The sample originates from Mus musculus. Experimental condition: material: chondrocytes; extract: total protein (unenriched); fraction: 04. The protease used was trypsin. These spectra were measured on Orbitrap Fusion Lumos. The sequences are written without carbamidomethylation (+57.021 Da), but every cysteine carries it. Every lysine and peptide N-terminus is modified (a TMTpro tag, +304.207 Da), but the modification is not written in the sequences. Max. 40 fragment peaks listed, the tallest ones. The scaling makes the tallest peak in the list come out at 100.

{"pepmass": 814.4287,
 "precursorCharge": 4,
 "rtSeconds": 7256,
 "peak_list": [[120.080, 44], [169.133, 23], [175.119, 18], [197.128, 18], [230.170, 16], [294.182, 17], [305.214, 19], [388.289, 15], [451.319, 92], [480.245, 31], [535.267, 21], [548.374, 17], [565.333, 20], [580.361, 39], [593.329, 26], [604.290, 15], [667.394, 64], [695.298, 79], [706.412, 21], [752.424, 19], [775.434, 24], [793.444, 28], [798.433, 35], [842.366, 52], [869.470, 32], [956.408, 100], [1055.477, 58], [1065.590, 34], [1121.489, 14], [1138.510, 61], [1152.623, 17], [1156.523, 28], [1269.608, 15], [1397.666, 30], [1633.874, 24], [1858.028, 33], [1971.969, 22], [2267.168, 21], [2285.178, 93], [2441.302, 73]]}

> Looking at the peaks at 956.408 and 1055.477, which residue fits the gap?
Observed difference: 99.069. Matching residue: valine (V). Residue mass: 99.068.

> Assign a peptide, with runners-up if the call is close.
DDCFNVTLQPPVGELLSPVAMSEK 0.99

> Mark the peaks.
imm. F: 120.080
PV-28 internal: 169.133
PV internal: 197.128
PPV internal: 294.182
intact tag: 305.214
y1: 451.319
PPVGE internal: 480.245
b2: 535.267
y2: 580.361
PPVGEL internal: 593.329
y3: 667.394
b3: 695.298
y4: 798.433
b4: 842.366
y5: 869.470
b5: 956.408
b6: 1055.477
y7: 1065.590
b7-18: 1138.510
y8: 1152.623
b7: 1156.523
b8: 1269.608
b9: 1397.666
y15: 1858.028
b15-18: 1971.969

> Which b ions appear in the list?
b2, b3, b4, b5, b6, b7, b8 and b9.

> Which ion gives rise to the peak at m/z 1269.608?
Peak m/z 1269.608 -> b8: the first 8 residues (DDCFNVTL), charge 1+.